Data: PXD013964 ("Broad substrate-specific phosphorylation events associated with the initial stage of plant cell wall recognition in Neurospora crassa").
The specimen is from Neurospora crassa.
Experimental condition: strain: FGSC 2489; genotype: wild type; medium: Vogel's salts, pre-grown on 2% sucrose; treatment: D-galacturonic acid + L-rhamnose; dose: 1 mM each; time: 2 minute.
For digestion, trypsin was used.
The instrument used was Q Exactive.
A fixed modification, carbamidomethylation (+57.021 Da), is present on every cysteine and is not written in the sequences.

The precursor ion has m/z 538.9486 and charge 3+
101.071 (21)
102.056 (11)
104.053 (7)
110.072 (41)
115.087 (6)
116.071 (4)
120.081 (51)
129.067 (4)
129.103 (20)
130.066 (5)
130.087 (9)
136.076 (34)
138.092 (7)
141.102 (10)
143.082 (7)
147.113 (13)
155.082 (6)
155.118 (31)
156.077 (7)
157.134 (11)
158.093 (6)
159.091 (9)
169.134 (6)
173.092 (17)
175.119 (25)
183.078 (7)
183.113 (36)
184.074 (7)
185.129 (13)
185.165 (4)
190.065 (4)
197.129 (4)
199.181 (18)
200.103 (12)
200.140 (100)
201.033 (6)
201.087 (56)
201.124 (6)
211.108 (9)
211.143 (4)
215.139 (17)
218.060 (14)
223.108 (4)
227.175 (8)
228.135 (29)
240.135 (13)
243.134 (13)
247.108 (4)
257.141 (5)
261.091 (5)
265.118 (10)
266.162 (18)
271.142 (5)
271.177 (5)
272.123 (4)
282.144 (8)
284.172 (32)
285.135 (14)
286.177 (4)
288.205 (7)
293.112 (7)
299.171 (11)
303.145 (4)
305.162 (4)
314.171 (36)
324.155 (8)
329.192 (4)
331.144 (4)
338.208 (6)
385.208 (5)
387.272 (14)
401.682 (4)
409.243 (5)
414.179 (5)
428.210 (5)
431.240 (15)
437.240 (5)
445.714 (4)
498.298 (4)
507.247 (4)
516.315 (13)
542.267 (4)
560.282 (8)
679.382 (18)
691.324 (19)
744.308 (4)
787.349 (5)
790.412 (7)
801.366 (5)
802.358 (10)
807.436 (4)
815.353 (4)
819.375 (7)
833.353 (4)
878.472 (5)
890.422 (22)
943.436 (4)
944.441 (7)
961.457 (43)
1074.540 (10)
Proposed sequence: NLAELIAAQMEFHK
P(correct): 99%
PTMs: none
Calculated mass: 1613.8236 Da
Error: +0.3 ppm
Matched intensity: 48%
Bond coverage: 12 of 13
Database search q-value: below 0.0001
Matched peaks: 147.11 is y1; 284.17 is y2; 431.24 is y3; 560.28 is y4; 691.32 is y5; 819.38 is y6; 890.42 is y7; 445.71 is y7++; 961.46 is y8; 1074.54 is y9; 228.14 is b2; 299.17 is b3; 428.21 is b4; 129.10 is y1-H2O; 130.09 is y1-NH3; 266.16 is y2-H2O; 542.27 is y4-H2O; 801.37 is y6-H2O; 802.36 is y6-NH3; 401.68 is y6-NH3++; 211.11 is b2-NH3; 282.14 is b3-NH3; 200.14 is a2; 271.18 is a3; 271.14 is int(AAQ); 314.17 is int(LAE); 331.14 is int(AQM); 414.18 is int(EFH); 101.07 is imm. Q; 102.06 is imm. E; 104.05 is imm. M; 110.07 is imm. H; 120.08 is imm. F